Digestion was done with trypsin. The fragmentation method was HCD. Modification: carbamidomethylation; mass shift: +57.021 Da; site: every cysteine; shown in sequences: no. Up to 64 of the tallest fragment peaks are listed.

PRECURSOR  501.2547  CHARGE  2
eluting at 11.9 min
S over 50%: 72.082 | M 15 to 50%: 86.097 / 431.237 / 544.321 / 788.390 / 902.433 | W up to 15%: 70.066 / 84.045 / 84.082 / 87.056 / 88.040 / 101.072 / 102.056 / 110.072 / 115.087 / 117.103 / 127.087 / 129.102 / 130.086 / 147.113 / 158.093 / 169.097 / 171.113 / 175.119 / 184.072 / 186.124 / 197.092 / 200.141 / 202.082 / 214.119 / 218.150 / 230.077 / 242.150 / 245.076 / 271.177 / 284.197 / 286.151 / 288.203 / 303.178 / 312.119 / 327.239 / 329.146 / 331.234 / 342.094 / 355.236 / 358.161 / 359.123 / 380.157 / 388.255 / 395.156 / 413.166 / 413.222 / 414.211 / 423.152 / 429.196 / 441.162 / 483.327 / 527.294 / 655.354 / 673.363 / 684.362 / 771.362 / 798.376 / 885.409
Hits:
#1 VNDELQQR | firm, 99%
Elemental formula: C40H68N14O16; Precursor error: +1.1 ppm; Share of listed intensity explained: 76%; Bond coverage: 7 of 7
Assigned peaks: V immonium (72.082) | E-H2O immonium (84.045) | L/I immonium (86.097) | N immonium (87.056) | D immonium (88.040) | Q immonium (101.072) | E immonium (102.056) | y1-NH3 (158.093) | y1 (175.119) | a2 (186.124) | b2-NH3 (197.092) | internal-ND-CO (202.082) | b2 (214.119) | internal-ND (230.077) | internal-LQ (242.150) | internal-DE (245.076) | y2-NH3 (286.151) | y2 (303.178) | b3-NH3 (312.119) | b3 (329.146) | internal-DEL (358.161) | y3-NH3 (414.211) | y3 (431.237) | b4-NH3 (441.162) | y4-NH3 (527.294) | y4 (544.321) | y5-H2O (655.354) | y5 (673.363) | y6-NH3 (771.362) | y6 (788.390) | y7-NH3 (885.409) | y7 (902.433)